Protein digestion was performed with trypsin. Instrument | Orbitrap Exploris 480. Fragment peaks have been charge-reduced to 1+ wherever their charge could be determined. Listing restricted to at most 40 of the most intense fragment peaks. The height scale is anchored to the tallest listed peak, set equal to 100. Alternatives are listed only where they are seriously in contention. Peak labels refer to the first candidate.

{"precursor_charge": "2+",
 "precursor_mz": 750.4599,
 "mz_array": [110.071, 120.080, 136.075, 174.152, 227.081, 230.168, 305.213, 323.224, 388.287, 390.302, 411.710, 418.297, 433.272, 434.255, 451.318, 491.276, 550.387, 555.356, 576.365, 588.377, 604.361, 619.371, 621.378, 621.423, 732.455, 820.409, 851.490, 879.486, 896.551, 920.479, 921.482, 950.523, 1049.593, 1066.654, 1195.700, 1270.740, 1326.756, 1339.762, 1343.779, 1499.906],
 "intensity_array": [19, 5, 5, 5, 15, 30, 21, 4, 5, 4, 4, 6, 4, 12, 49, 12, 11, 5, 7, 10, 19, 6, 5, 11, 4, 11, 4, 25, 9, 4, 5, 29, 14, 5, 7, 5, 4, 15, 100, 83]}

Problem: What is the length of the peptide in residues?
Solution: 8 residues.

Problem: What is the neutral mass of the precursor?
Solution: 1498.905 Da; that is (m/z − 1.00728) times 2.

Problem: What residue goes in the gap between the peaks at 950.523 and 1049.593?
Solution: The distance between the peaks is 99.070, which fits the residue mass of valine (V), 99.068.

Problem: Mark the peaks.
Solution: 451.318 [y1 +K[+304.2071]], 550.387 [y2 +V], 621.423 [y3 +A], 896.551 [y5 +FQ], 1066.654 [y7 +GL], 434.255 [b1 +[+304.2071]-E], 491.276 [b2 +G], 604.361 [b3 +L], 879.486 [b5 +FQ], 950.523 [b6 +A], 1049.593 [b7 +V], 732.455 [y4-NH3], 576.365 [a3], 851.490 [a5], 1499.906 [p], 120.080 [imm. F], 305.213 [intact tag]

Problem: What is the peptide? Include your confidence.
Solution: [+304.2071]-EGLFQAVK[+304.2071] - confident

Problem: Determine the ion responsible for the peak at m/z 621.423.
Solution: The peak at m/z 621.423 is the ion y3, which here means the last 3 residues (AVK), charge 1+.

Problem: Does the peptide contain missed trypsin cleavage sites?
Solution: No.

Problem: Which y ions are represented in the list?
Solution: y1, y2, y3, y5 and y7.

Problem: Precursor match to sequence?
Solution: Theory gives m/z 750.4575; the error is then +3.2 ppm.